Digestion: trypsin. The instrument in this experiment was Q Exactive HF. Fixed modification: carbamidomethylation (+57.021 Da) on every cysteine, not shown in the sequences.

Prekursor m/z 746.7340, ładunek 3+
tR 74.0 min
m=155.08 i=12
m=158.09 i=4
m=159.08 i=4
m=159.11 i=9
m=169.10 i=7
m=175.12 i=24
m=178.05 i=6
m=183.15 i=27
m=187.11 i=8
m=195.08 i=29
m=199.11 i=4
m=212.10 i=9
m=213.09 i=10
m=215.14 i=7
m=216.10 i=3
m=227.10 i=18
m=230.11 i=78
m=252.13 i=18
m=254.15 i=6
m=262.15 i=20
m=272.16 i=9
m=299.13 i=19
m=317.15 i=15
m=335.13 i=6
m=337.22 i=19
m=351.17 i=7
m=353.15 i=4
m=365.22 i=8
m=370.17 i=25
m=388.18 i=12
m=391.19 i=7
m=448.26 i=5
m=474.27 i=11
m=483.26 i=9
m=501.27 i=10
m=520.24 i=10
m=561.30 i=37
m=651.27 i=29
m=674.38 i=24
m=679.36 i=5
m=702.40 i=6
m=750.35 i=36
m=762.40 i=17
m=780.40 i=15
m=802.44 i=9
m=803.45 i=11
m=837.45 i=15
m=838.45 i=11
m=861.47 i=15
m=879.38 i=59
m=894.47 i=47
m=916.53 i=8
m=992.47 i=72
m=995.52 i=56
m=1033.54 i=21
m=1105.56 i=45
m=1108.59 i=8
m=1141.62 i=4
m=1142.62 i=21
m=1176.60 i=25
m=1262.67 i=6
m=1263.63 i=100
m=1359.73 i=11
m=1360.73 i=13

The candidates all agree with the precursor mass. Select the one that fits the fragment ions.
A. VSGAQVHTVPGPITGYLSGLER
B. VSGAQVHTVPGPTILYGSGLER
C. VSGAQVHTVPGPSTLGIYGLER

Best fit: A
Count the b and y ions that match: 14 for A, 12 for B and 9 for C.

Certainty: confident
Ions assigned:
- y1-NH3, 158.09
- a2, 159.11
- b2-H2O, 169.10
- y1, 175.12
- b2, 187.11
- internal SGA, 216.10
- internal PGP, 252.13
- internal VPG, 254.15
- internal ITG, 272.16
- internal PGPI, 365.22
- y4, 474.27
- y5, 561.30
- y6, 674.38
- b7, 679.36
- b8, 780.40
- y7, 837.45
- y8, 894.47
- y9, 995.52
- b11, 1033.54
- y10, 1108.59
- y12, 1262.67
- y13, 1359.73
- y13 M+1, 1360.73
Probably mixed in: TQSALLEVMEESR, 2+, precursor 746.87. Ions: b2 230.11, y2 262.15, b3 317.15, b4 388.18, y3 391.19, b5 501.27, y4 520.24, y5 651.27, y6 750.35, y8 992.47, y9 1105.56, y10 1176.60, y11 1263.63